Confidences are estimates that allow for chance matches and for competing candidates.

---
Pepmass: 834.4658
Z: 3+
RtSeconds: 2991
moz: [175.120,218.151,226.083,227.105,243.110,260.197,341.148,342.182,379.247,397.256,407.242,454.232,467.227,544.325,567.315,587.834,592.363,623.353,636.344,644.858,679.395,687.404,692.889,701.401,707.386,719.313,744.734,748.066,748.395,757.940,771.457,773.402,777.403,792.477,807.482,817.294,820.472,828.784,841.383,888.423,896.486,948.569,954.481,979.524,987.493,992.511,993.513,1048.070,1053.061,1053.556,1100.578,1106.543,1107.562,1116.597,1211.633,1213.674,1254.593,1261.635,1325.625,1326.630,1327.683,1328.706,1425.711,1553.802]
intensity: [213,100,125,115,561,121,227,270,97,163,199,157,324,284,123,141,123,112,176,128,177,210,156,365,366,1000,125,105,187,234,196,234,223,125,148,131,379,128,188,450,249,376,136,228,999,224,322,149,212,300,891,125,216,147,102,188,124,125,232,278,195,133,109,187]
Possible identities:
1. GVIHK(cam)DLKPENILVDNDFHIK: probable, 85%
Elemental formula: C113H181N31O33; Error: +12.7 ppm; Share of listed intensity explained: 58%; Backbone bonds with an ion: 15 of 20; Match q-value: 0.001; Organism: Homo sapiens; Order taken from the database: G1-I3, P9-E10, N16-D17, I20-K21
Peak assignments: 987.493 [y_8], 1100.578 [y_9], 888.423 [y_7], 820.472 [b_7], 948.569 [b_8], 707.386 [b_6], 701.401 [b_12^2], 1053.556 [b_18^2 M+1], 544.325 [y_4], 757.940 [b_13^2], 773.402 [y_6], 979.524 [b_17^2], 341.148 [int PEN], 777.403 [y_13^2], 1053.061 [b_18^2], 407.242 [b_4], 1213.674 [y_10], 1553.802 [y_13], 679.395 [a_6], 636.344 [b_11-NH3^2], 397.256 [y_3], 454.232 [int PENI], 692.889 [b_12-NH3^2], 1048.070 [y_17^2], 807.482 [b_14^2], 1116.597 [y_18^2], 587.834 [b_10^2], 828.784 [precursor-NH3^3], 644.858 [b_11^2], 792.477 [a_7], 744.734 [y_18^3], 592.363 [b_5], 567.315 [int PENIL], 260.197 [y_2], 227.105 [int PE], 379.247 [y_3-H2O]

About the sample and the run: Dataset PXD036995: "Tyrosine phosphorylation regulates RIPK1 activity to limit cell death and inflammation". The biological source of the sample is Homo sapiens. Sample details: strain: HEK293T; material: cells; genotype: overexpression of Flag-tagged human RIPK1; treatment: anti-Flag pull-down of Flag-RIPK1; extract: anti-Flag immunoprecipitate, in-gel tryptic digest. Proteolytic enzyme: trypsin. Tandem mass spectra were obtained on Orbitrap Fusion by means of HCD fragmentation.